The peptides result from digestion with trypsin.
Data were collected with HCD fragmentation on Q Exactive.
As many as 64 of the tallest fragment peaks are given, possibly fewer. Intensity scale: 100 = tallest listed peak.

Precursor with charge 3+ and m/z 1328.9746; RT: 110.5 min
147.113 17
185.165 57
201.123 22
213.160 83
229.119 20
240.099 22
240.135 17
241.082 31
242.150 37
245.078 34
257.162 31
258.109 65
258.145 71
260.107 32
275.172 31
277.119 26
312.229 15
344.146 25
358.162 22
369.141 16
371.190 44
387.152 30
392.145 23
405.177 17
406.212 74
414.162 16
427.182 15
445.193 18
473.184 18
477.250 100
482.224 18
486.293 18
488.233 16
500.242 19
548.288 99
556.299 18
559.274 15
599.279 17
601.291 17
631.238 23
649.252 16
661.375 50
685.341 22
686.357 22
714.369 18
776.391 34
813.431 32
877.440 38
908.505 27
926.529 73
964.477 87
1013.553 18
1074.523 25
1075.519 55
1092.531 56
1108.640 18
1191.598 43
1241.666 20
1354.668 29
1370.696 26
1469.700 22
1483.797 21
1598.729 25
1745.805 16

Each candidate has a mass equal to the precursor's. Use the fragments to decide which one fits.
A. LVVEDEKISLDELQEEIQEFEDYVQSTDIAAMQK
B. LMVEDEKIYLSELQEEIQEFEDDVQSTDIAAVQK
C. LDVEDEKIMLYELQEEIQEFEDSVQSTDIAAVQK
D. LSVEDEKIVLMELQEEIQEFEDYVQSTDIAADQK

The peptide is LVVEDEKISLDELQEEIQEFEDYVQSTDIAAMQK (A). Matched b and y fragment ions: 25 for A, 2 for B, 3 for C and 4 for D.

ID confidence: 0.99
Annotated peaks:
- y1, 147.11
- y2, 275.17
- y3, 406.21
- y4, 477.25
- y5, 548.29
- y6, 661.38
- y7, 776.39
- y8, 877.44
- y9, 964.48
- y10, 1092.53
- y11, 1191.60
- y12, 1354.67
- y13, 1469.70
- y14, 1598.73
- y15, 1745.81
- b2, 213.16
- b3, 312.23
- b5, 556.30
- b6, 685.34
- b7, 813.43
- b8, 926.53
- b9, 1013.55
- b11, 1241.67
- b12, 1370.70
- b13, 1483.80
- y2-18, 257.16
- y2-17, 258.15
- y10-18, 1074.52
- y10-17, 1075.52
- b8-18, 908.51
- a2, 185.17
- int(IS), 201.12
- int(VE), 229.12
- int(QE-18), 240.10
- int(LQ), 242.15
- int(ED), 245.08
- int(QE), 258.11
- int(MQ), 260.11
- int(EF), 277.12
- int(VED), 344.15
- int(LDE), 358.16
- int(QEE-18), 369.14
- int(ELQ), 371.19
- int(QEE), 387.15
- int(FED), 392.15
- int(QEF), 405.18
- int(SLDE), 445.19